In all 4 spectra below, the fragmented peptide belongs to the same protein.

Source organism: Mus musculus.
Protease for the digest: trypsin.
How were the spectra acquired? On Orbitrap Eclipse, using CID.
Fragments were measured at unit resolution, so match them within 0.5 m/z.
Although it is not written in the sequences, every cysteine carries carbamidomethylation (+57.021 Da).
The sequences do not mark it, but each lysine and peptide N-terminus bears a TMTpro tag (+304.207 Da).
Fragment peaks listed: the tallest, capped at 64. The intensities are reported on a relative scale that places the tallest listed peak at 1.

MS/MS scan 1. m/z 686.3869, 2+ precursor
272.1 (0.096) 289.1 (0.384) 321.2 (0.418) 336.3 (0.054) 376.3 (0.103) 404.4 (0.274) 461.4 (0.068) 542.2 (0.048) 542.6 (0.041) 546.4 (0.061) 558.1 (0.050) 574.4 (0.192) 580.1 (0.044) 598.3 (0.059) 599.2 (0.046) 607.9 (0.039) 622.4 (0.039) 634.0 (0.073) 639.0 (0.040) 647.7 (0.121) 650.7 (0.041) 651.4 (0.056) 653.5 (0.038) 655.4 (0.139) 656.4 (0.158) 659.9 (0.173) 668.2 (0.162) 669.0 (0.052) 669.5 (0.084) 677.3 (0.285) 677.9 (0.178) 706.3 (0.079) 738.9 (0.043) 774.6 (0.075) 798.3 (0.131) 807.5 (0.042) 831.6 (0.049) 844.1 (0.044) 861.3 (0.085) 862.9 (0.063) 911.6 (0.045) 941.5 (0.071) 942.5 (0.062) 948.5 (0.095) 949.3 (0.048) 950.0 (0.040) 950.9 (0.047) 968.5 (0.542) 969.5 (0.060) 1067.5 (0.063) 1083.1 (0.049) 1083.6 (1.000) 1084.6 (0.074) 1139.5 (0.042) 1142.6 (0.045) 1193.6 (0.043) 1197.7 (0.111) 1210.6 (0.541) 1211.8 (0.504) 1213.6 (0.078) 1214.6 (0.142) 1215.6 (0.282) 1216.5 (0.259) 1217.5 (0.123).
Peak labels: 289.1 y2, 598.3 y5, 798.3 y7, 911.6 y8, 968.5 y9, 461.4 b2, 574.4 b3, 774.6 b5, 831.6 b6, 1083.6 b8, 1197.7 b9, 272.1 y2-NH3, 668.2 y6-NH3, 376.3 a1, 546.4 a3, 404.4 b1 or y3, 677.3 p-H2O^2, 969.5 y9 M+1, 1084.6 b8 M+1
First choice: VGILSGHDNR (prob. 99%)

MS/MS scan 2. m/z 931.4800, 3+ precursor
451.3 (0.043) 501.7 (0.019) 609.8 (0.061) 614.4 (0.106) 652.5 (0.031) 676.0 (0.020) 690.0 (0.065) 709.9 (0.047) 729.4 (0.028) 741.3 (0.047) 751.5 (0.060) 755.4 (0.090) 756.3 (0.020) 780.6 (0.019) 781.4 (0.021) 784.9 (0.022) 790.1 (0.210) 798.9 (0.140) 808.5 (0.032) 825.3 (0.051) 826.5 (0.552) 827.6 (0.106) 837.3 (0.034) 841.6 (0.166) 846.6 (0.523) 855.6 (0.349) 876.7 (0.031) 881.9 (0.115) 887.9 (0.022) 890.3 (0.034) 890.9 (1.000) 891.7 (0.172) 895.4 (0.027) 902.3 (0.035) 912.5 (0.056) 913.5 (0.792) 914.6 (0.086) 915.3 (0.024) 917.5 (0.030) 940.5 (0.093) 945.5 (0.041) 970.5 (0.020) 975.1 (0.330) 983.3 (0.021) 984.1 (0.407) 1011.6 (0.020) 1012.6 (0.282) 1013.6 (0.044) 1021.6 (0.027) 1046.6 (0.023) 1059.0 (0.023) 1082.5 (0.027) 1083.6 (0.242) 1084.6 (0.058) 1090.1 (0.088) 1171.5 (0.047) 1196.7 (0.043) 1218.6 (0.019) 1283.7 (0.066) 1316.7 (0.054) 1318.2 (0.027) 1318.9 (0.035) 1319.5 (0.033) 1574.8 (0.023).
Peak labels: 451.3 y1, 614.4 y2, 729.4 y3, 826.5 y4, 913.5 y5, 1012.6 y6, 1083.6 y7, 1196.7 y8, 1283.7 y9, 1574.8 y11, 1021.6 y16^2, 652.5 b3, 751.5 b4, 945.5 b6, 1046.6 b7, 1218.6 b9, 609.8 b9^2, 690.0 b10^2, 755.4 b11^2, 798.9 b12^2, 855.6 b13^2, 890.9 b14^2, 940.5 b15^2, 984.1 b16^2, 1090.1 b18^2, 1171.5 b19^2, 790.1 b12-H2O^2, 846.6 b13-H2O^2, 881.9 b14-H2O^2, 975.1 b16-H2O^2, 827.6 y4 M+1, 914.6 y5 M+1, 1013.6 y6 M+1, 1084.6 y7 M+1
First choice: TVFVGHTGDCMSLAVSPDYK (prob. 99%)

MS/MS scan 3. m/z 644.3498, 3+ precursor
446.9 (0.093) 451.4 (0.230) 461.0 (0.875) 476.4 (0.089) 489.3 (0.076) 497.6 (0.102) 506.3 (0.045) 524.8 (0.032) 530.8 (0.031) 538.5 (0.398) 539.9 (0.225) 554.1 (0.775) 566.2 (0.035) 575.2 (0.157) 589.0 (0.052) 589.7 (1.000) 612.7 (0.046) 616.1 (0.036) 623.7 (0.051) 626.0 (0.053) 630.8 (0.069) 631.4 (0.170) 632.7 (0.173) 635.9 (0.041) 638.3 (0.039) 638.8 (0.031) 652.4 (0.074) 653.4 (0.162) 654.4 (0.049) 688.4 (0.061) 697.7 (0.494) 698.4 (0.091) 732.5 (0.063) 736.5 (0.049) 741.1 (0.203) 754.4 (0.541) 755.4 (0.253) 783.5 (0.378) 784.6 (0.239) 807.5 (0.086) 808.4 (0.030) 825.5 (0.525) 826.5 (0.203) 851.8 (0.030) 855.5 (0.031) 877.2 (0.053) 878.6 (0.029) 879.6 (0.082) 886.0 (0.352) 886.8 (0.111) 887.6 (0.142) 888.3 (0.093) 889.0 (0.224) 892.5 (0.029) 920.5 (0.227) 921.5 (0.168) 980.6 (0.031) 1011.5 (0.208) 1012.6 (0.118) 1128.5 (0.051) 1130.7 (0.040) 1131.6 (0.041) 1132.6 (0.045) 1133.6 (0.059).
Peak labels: 451.4 y1, 538.5 y2, 653.4 y3, 754.4 y4, 825.5 y5, 1011.5 y6, 506.3 y6^2, 575.2 y7^2, 652.4 b3, 783.5 b4, 920.5 b5, 461.0 b5^2, 554.1 b6^2, 589.7 b7^2, 697.7 b9^2, 741.1 b10^2, 736.5 y4-H2O, 807.5 y5-H2O, 1131.6 y7-NH3, 654.4 y3 M+1, 755.4 y4 M+1, 784.6 b4 M+1, 808.4 y5-H2O M+1, 826.5 y5 M+1, 921.5 b5 M+1, 1012.6 y6 M+1
First choice: IYAMHWATDSK (prob. 99%)

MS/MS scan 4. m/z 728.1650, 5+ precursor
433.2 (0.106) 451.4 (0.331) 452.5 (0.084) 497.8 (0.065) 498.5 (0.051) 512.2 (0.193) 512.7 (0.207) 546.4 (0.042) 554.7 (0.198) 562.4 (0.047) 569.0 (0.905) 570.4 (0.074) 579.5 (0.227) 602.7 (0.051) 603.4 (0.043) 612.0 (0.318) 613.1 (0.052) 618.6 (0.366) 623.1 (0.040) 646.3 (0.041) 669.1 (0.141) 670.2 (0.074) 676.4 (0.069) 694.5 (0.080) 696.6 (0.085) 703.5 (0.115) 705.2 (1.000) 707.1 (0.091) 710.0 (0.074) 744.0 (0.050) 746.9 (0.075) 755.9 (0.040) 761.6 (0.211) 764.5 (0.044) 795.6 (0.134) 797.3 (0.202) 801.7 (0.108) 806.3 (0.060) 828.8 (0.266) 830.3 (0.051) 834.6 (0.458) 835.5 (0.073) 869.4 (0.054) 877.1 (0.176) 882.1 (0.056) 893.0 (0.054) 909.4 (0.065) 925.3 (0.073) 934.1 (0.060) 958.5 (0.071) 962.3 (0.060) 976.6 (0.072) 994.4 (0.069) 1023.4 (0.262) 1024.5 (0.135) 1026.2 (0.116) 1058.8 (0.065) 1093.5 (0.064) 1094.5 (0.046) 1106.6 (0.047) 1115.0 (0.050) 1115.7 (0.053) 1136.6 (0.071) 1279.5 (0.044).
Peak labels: 451.4 y1, 579.5 y2, 764.5 y4, 554.7 y7^2, 612.0 y8^2, 705.2 y9^2, 761.6 y10^2, 797.3 y11^2, 877.1 y12^2, 795.6 b4, 1136.6 b7, 569.0 b7^2, 618.6 b8^2, 669.1 b9^2, 1058.8 b17^2, 562.4 y2-NH3, 976.6 y6-H2O, 1023.4 b6 or b16^2
First choice: FLDDNNIVTSSGDTTCALWDIETGQQK (prob. 99%)

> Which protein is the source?
Guanine nucleotide-binding protein G(I)/G(S)/G(T) subunit beta-3 (Gnb3, Q61011).

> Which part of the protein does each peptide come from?
IYAMHWATDSK (58-68), FLDDNNIVTSSGDTTCALWDIETGQQK (151-177), TVFVGHTGDCMSLAVSPDYK (178-197), VGILSGHDNR (305-314).

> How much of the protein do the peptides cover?
Coverage: 68 of 340 residues, 20%.